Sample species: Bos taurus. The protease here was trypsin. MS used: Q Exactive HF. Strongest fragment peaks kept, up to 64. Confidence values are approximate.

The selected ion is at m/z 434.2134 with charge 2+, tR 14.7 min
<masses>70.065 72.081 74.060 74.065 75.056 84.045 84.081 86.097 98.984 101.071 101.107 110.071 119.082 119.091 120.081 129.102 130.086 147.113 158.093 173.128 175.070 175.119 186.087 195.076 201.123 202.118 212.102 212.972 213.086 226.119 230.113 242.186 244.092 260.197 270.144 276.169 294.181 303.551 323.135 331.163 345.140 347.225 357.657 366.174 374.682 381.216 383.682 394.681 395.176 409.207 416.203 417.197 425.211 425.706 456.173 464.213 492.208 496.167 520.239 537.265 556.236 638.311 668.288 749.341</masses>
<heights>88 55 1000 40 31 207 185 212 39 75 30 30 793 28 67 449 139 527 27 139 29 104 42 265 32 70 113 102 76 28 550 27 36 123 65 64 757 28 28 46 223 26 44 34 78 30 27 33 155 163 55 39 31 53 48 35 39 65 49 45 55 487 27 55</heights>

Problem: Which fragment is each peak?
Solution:
147.113: y1
294.181: y2
409.207: y3
537.265: y4
638.311: y5
230.113: b2
331.163: b3
129.102: y1-H2O
130.086: y1-NH3
276.169: y2-H2O
520.239: y4-NH3
749.341: y6-NH3
374.682: y6-H2O(2+)
212.102: b2-H2O
213.086: b2-NH3
556.236: b5-H2O
74.060: a1
202.118: a2
425.211: parent-H2O(2+)
244.092: int. QD
345.140: int. TQD
492.208: int. TQDF
84.045: imm. Q-NH3
84.081: imm. K-NH3
101.071: imm. Q
101.107: imm. K
120.081: imm. F

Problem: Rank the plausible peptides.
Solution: TQTQDFK
Match probability: 0.99

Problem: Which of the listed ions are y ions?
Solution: y1, y2, y3, y4 and y5.

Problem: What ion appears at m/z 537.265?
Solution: The ion observed at m/z 537.265 is y4. It represents the last 4 residues (QDFK), charge 1+.

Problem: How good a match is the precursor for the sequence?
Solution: m/z (calc) = 434.2140; error = -1.3 ppm.